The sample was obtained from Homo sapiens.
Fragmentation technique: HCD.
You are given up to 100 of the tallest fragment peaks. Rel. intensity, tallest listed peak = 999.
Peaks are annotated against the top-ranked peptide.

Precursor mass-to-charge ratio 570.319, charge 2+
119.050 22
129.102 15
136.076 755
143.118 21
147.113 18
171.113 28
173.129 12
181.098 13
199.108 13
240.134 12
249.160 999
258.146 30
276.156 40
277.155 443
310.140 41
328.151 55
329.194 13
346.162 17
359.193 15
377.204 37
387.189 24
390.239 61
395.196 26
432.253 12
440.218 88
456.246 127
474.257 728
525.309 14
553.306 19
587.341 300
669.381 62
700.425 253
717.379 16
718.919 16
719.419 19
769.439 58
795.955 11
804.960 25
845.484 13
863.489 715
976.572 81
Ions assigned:
129.102 y1-18
136.076 imm(Y)
147.113 y1
171.113 internal PT-28
181.098 internal PT-18
199.108 internal PT
249.160 a2
258.146 y2-18
276.156 y2
277.155 b2
310.140 internal PTE-18
328.151 internal PTE
359.193 y3-18
377.204 y3
390.239 internal LYL
432.253 y7^2
440.218 b3
456.246 y4-18
474.257 y4
525.309 a4
553.306 b4
587.341 y5
700.425 y6
845.484 y7-18
863.489 y7
976.572 y8
Match: YLYLLPTEK (very strong)
PTMs: none | Elemental formula: C56H86N10O15 | Matched intensity: 93% | Bonds covered: 8 of 8 | From protein: Oncostatin-M-specific receptor subunit beta (OSMR, Q99650) | Location: 837-845 | Order taken from the database: none